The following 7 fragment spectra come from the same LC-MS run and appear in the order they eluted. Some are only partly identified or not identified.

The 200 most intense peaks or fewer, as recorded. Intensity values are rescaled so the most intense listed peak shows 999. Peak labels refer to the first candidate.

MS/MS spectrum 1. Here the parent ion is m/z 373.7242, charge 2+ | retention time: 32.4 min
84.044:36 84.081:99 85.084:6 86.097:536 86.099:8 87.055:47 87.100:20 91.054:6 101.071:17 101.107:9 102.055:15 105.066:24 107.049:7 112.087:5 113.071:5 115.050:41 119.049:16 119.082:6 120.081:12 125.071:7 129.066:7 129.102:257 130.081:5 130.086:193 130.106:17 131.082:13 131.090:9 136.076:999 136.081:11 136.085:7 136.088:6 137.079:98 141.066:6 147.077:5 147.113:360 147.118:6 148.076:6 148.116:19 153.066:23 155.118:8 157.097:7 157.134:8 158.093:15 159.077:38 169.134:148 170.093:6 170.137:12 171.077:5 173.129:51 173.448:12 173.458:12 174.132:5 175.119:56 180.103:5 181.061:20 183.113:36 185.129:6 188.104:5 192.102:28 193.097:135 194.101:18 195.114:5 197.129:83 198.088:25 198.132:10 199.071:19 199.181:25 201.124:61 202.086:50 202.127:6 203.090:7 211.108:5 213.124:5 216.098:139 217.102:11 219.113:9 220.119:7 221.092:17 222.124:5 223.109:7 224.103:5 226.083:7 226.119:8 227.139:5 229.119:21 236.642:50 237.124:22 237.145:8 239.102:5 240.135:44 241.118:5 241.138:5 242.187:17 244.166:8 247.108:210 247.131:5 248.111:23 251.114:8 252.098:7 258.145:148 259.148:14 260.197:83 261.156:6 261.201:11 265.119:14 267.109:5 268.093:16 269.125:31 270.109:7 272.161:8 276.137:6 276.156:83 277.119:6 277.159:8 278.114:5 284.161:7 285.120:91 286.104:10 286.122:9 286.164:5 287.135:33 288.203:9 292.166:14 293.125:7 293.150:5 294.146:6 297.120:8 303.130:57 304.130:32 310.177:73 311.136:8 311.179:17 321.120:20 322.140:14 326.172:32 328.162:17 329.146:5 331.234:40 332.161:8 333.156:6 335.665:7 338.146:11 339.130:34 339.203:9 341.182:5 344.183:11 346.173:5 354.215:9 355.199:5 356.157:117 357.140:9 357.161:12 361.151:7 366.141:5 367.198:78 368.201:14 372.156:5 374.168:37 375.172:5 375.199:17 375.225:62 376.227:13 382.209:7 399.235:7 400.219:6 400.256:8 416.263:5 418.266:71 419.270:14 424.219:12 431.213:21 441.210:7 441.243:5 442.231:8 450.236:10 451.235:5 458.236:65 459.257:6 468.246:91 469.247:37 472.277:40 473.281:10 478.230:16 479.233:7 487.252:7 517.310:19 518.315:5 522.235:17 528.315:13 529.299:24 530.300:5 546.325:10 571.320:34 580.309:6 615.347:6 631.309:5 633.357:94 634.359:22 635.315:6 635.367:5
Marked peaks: imm(Q-NH3) 84.04, imm(K-NH3) 84.08, imm(K-NH3) 13C 85.08, imm(L/I) 86.10, imm(L/I) 13C 87.10, imm(Q) 101.07, imm(K) 101.11, y1-H2O 129.10, y1-NH3 130.09, y1-H2O 13C 130.11, y1-NH3 13C 131.09, y1 147.11, y1 13C 148.12, a2 173.13, a2 13C 174.13, b2-H2O 183.11, b2 201.12, b2 13C 202.13, y2-H2O 242.19, y2 260.20, y2 13C 261.20, int(QSA-H2O) 269.13, int(SAL) 272.16, int(SQS-H2O) 285.12, int(SQS-H2O) 13C 286.12, int(QSA) 287.14, int(SQS) 303.13, y3 331.23, int(SQSA) 374.17, int(SQSA) 13C 375.17, int(QSAL) 400.22, y4-H2O 400.26, y4 418.27, y4 13C 419.27, a5 459.26, b5 487.25, y5-H2O 528.32, y5-NH3 529.30, y5-NH3 13C 530.30, y5 546.33, y6-H2O 615.35, y6 633.36, y6 13C 634.36, y6 13C2 635.37
Sequence: ISQSALK (confidence 0.95)
PTMs: none; Bonds covered: 6 of 6

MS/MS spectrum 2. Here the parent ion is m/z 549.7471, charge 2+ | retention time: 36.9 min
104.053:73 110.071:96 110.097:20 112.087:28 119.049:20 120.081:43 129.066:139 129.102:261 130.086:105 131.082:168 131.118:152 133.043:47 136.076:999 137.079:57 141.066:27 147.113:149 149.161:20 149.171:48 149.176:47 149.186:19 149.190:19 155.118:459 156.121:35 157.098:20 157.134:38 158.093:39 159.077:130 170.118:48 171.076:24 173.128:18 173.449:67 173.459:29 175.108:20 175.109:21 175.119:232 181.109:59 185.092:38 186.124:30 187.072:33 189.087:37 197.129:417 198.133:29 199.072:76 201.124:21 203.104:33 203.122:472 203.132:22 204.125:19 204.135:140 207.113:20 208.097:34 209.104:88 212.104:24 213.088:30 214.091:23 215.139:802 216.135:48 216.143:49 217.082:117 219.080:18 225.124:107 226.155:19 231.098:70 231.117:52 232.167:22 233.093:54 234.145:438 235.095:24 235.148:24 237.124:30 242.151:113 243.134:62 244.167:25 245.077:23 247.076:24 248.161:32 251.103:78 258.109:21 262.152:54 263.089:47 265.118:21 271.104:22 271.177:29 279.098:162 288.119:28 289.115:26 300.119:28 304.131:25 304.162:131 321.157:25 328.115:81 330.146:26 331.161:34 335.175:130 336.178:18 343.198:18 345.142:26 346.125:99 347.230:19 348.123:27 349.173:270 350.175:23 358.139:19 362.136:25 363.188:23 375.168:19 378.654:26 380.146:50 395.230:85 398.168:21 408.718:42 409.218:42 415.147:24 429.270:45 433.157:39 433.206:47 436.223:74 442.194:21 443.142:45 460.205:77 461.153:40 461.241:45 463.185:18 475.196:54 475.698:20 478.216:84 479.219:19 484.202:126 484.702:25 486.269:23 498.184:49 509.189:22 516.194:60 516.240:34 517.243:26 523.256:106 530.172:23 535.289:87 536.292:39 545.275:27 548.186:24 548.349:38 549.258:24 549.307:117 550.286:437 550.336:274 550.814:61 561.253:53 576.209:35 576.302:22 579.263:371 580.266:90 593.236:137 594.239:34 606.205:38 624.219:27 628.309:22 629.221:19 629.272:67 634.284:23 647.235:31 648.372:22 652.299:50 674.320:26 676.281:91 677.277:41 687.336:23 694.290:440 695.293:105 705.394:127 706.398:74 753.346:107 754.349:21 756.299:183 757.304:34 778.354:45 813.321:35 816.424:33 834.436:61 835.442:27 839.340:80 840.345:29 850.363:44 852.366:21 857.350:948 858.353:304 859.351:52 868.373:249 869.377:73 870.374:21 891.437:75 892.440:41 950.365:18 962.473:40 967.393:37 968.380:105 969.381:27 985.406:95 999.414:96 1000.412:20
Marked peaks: imm(M) 104.05, y1-H2O 129.10, y1-NH3 130.09, y1 147.11, y2-H2O 186.12, a2 203.12, a2 13C 204.13, y2 204.14, b2 231.12, y3 335.18, y3 13C 336.18, y4 436.22, y5 523.26, y6-H2O 634.28, y6 652.30, y7 753.35, y7 13C 754.35, y8-H2O 850.36, y8 868.37, y8 13C 869.38, y8 13C2 870.37, y9 999.41, y9 13C 1000.41
Sequence: VMDTESTMGK (confidence 0.90)
PTMs: none; Bonds covered: 9 of 9
Further peaks fit a co-eluting peptide: IQTYC(+57.02)EER, 2+, precursor 549.75. Ions: y1 175.12, b2 242.15, y2 304.16, b3 343.20, y3 433.21, y4 593.24, y5 756.30, y6 857.35, y7 985.41

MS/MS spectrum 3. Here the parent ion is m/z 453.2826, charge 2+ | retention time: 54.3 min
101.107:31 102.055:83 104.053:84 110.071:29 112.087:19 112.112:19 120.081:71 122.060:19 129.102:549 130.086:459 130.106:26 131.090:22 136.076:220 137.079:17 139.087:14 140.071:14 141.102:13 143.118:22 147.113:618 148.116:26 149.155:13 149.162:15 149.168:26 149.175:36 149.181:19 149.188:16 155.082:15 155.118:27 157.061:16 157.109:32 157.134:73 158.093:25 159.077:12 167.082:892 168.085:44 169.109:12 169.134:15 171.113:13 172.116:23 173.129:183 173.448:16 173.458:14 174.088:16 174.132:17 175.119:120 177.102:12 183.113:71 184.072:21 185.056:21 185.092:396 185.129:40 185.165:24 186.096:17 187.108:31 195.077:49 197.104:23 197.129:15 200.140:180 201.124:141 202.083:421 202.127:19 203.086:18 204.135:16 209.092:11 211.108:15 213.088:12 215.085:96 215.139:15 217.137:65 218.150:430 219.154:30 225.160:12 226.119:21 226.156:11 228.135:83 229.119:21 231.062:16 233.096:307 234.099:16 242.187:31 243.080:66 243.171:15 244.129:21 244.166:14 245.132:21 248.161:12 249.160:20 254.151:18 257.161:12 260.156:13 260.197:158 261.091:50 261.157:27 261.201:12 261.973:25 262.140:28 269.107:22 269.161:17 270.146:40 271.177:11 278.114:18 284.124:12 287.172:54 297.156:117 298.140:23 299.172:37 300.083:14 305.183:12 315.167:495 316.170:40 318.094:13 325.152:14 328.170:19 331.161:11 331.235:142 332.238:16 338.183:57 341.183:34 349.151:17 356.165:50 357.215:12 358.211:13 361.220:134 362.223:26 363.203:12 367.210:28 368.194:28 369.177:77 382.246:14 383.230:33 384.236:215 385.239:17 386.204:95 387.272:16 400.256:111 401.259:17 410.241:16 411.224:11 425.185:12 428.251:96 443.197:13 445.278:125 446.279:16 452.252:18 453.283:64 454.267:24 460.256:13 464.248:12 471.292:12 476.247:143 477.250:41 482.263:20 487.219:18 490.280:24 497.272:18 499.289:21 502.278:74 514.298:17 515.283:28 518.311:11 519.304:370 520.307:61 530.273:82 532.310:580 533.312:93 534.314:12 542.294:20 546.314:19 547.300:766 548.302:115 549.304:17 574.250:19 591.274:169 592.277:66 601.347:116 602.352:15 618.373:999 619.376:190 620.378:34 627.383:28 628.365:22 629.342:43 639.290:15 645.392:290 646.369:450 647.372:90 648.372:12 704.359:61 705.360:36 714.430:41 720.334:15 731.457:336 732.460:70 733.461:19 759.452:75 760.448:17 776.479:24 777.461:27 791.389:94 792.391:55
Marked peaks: imm(K) 101.11, imm(R-NH3) 112.09, y1-H2O 129.10, y1-NH3 130.09, y1-H2O 13C 130.11, y1-NH3 13C 131.09, imm(Y) 136.08, imm(Y) 13C 137.08, y1 147.11, y1 13C 148.12, b2-NH3 197.10, int(GLG) 228.14, y2-H2O 242.19, y2-NH3 243.17, y2 260.20, y2 13C 261.20, b4-NH3 367.21, b4 384.24, b4 13C 385.24, precursor++ 453.28, a5 519.30, a5 13C 520.31, b5-NH3 530.27, b5 547.30, b5 13C 548.30, b5 13C2 549.30, a6 618.37, a6 13C 619.38, a6 13C2 620.38, b6-NH3 629.34, b6 646.37, b6 13C 647.37, b6 13C2 648.37, a7 731.46, a7 13C 732.46, a7 13C2 733.46, b7 759.45
Sequence: RGLGYVLK (confidence 0.55)

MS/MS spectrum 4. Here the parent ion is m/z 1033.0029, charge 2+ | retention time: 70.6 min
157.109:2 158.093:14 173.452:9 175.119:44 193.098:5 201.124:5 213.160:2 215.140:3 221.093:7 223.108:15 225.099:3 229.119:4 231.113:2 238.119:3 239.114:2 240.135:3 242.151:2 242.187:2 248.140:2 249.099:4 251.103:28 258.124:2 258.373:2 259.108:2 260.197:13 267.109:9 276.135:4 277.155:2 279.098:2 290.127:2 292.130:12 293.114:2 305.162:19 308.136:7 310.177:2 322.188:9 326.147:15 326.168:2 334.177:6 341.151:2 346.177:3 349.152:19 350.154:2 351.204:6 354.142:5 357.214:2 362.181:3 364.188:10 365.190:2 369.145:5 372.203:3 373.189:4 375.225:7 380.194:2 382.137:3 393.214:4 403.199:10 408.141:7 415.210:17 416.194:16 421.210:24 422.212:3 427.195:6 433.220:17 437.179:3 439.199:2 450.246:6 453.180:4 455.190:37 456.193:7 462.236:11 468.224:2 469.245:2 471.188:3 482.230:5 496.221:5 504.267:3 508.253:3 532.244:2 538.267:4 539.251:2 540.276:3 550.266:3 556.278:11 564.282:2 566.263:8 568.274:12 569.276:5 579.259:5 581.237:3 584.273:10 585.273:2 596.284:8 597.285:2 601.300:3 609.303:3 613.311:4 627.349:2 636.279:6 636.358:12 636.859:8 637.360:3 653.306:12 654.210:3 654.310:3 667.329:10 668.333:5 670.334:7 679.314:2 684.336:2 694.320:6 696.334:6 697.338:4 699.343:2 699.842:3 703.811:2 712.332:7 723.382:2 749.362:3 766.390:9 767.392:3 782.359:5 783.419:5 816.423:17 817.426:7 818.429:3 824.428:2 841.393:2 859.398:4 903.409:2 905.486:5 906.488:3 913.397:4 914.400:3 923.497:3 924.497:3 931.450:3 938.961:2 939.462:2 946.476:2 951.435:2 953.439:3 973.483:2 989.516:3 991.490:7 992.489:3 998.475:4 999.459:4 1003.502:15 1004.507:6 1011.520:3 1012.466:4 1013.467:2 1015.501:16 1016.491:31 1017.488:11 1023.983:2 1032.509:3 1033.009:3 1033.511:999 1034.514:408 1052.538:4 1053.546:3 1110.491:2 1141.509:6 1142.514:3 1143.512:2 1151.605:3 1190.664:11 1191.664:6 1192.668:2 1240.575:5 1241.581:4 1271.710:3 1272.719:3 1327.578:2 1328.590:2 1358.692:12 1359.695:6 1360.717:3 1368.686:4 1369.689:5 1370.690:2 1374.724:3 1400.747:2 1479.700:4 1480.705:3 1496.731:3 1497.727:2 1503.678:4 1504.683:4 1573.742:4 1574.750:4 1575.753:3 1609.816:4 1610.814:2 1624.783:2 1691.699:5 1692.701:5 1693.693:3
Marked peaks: none
Sequence: unidentified

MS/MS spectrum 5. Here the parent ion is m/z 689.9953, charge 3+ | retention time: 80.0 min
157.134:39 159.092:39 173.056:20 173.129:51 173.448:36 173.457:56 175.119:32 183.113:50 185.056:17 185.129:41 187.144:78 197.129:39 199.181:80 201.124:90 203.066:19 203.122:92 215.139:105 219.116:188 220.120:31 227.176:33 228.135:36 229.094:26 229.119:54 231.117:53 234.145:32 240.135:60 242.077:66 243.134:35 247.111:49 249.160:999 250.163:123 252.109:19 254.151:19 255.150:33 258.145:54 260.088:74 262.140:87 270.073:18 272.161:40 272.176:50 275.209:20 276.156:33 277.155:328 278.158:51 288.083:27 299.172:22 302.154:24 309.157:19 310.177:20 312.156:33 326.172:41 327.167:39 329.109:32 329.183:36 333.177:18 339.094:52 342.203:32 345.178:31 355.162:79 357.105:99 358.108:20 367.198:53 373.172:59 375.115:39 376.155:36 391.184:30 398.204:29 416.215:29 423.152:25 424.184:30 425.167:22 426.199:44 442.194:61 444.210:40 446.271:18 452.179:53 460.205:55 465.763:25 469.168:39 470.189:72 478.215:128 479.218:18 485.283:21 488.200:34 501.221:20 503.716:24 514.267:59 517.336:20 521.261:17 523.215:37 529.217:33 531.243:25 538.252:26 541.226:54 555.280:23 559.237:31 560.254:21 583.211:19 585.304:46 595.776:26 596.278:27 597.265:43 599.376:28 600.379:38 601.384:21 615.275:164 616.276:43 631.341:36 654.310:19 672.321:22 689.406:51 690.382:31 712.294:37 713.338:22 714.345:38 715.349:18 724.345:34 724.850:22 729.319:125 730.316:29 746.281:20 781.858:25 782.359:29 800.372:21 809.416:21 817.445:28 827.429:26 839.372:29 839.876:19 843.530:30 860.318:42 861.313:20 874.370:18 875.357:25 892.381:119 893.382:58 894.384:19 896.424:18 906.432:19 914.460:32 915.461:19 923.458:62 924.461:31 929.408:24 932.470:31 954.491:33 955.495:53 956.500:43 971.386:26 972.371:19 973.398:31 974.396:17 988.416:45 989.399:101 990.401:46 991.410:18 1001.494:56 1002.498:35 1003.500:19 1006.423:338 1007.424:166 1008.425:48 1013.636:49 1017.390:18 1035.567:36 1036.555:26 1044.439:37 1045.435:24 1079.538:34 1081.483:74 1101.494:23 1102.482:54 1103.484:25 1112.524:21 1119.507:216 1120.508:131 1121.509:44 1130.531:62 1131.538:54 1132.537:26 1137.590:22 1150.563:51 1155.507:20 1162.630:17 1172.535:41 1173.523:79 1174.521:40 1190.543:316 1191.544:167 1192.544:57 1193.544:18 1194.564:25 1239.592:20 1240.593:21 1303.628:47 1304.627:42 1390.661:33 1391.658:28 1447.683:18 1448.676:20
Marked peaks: none
Sequence: unidentified
Part of the spectrum fits: MVAFDSVGAGIGEK, 2+, precursor 690.84. Ions: b2 231.12, y2 276.16, b3 302.15, y3 333.18, y7 631.34, y9 817.45, y10 932.47, y11 1079.54

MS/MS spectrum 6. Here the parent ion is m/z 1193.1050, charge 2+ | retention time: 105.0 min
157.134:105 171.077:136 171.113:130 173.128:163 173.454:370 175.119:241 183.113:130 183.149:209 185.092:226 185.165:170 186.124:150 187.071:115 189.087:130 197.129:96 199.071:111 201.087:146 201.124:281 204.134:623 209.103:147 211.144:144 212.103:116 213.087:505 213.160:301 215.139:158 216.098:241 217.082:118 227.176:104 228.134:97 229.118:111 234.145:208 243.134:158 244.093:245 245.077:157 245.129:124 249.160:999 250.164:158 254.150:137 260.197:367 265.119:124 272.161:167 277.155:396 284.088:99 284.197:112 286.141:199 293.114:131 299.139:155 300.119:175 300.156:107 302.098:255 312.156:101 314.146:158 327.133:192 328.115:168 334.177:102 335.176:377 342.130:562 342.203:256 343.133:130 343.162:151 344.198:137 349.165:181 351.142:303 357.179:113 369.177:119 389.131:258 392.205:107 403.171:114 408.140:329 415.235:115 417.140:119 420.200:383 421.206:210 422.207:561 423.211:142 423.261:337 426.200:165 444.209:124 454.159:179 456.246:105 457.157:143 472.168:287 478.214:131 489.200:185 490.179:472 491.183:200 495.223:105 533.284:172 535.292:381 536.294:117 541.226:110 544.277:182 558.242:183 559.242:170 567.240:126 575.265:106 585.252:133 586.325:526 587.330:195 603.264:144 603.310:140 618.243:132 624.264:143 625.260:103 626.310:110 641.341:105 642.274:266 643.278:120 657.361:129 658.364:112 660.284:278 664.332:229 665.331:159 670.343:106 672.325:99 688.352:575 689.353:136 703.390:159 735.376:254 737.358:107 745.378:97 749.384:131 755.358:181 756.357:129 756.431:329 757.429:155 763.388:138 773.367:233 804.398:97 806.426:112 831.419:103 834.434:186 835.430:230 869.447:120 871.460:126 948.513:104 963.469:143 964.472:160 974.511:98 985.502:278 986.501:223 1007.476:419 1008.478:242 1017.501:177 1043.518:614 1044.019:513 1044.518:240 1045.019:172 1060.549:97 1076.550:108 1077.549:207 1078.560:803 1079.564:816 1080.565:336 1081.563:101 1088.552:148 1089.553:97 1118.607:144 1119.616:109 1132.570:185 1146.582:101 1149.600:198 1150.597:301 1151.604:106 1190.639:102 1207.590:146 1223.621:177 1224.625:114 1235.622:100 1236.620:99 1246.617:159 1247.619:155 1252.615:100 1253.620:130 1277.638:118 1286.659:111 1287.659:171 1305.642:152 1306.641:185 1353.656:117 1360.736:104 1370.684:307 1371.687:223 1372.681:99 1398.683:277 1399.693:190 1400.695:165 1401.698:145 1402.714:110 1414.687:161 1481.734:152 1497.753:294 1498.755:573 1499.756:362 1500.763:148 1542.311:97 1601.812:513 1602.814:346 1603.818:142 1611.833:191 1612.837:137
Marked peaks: none
Sequence: none found
Part of the spectrum fits: TSEGDIGILPNHAPFVAELSMGK, 2+, precursor 1192.10. Ions: b2 189.09, y2 204.13, y3 335.18, y4 422.21, b5 490.18, y5 535.29, b6 603.26, b7 660.28, y6 664.33, y7 735.38, b8 773.37, y8 834.43, y10 1078.56, y11 1149.60, y12 1286.66, b13 1305.64, y13 1400.70, y14 1497.75

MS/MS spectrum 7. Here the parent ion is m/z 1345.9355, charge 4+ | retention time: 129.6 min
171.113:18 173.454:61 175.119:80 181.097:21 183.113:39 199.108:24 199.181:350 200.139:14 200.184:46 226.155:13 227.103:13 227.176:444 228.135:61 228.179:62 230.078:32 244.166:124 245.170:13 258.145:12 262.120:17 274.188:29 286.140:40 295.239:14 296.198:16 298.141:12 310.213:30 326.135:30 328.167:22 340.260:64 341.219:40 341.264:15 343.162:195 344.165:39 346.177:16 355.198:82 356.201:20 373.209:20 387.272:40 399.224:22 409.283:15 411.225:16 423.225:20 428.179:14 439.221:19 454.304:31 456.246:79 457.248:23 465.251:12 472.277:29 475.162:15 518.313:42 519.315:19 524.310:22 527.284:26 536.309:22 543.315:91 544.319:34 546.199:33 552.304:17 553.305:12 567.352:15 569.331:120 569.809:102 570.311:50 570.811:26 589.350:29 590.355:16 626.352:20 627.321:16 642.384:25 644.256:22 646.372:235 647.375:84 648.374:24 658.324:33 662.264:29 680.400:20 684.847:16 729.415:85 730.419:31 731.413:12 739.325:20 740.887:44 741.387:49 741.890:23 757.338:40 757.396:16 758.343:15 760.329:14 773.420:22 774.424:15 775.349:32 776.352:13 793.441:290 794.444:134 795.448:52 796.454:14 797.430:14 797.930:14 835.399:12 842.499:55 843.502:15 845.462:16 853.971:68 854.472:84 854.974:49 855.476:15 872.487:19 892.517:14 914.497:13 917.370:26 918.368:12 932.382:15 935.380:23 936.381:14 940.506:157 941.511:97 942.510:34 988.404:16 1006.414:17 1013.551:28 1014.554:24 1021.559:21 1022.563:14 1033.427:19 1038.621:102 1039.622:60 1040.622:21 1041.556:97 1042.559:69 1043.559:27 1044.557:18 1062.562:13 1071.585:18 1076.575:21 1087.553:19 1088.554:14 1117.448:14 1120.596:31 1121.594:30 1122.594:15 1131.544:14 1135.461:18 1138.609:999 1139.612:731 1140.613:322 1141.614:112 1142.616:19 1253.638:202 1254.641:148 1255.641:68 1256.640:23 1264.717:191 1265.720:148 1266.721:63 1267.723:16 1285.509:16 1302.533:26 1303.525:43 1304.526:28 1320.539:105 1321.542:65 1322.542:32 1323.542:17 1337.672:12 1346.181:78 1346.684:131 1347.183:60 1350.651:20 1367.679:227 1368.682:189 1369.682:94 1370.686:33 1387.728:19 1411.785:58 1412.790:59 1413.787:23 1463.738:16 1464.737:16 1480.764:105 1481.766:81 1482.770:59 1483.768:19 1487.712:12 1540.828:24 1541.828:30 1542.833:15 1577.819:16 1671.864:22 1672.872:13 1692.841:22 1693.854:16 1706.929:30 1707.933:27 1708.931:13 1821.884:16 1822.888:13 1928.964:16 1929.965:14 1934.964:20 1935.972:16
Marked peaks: none
Sequence: not identified
Part of the spectrum fits: ADVIQMVLEDETYLTVRPSGTEPK, 2+, precursor 1346.19. Ions: y2 244.17, b3 286.14, y3 373.21, b4 399.22, b5 527.28, b6 658.32, b7 757.40, y10 1071.59, y14 1577.82, y15 1692.84, y16 1821.88, y17 1934.96

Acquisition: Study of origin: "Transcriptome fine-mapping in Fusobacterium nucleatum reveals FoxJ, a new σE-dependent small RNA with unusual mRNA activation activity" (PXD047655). Material from Fusobacterium nucleatum subsp. nucleatum ATCC 23726 was analysed. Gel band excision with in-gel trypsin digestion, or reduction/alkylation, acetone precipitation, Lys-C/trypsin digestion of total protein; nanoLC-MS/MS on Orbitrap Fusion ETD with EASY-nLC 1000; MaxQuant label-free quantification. Sample details: strain: ATCC 23726; material: cells; genome: NZ_CP028109.1. The protein sample was treated with trypsin for digestion. Data were collected with HCD fragmentation on Orbitrap Fusion.